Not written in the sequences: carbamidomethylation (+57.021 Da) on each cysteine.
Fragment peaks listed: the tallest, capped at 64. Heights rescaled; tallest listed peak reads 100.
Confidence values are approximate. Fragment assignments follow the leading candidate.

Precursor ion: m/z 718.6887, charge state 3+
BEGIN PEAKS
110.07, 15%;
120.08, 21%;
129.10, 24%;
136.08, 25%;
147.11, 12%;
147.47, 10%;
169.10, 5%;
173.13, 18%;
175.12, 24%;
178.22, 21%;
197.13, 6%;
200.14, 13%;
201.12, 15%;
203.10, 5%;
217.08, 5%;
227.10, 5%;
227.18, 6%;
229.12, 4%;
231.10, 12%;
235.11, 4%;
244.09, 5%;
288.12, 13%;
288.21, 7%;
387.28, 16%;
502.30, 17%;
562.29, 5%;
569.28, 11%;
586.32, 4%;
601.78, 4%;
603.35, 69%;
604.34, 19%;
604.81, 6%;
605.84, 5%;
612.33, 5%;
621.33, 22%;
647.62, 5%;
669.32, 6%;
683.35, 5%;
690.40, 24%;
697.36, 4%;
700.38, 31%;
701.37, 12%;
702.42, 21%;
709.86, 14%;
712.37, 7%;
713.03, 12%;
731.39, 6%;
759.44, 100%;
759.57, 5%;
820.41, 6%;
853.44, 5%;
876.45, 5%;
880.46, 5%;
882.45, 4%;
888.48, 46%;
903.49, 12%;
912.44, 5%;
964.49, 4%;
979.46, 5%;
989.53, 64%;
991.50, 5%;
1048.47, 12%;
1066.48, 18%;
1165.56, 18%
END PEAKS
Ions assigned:
ion	m/z
y7	759.44
y5	603.35
y9	989.53
y8	888.48
immonium Y	136.08
y1	175.12
b5	621.33
y6	702.42
b11	1165.56
b10	1066.48
internal SI-CO	173.13
y4	502.30
y3	387.28
internal SI	201.12
internal TEG	288.12
b10-H2O	1048.47
internal TE	231.10
parent-NH3³⁺	713.03
b7-H2O	731.39
b9	979.46
internal TE-CO	203.10
internal AGD	244.09
internal TD	217.08
internal DL	229.12
y5-NH3	586.32
Sequence: KEYSIAGDDSVTEGVTDLVR - confident, 99%
Modified residues: none
Elemental formula: C91H148N24O36
Backbone bonds with an ion: 11 of 19
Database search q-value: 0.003
Measured neutral mass: 2153.044 Da
Specificity: one end was not made by the enzyme
Order not fixed by the main ion series: K1-I5, A6-D9, L18-V19

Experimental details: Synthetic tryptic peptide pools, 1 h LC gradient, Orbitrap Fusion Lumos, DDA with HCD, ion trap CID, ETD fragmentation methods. For these spectra the fragmentation method was HCD. These are synthetic peptides, not a digest.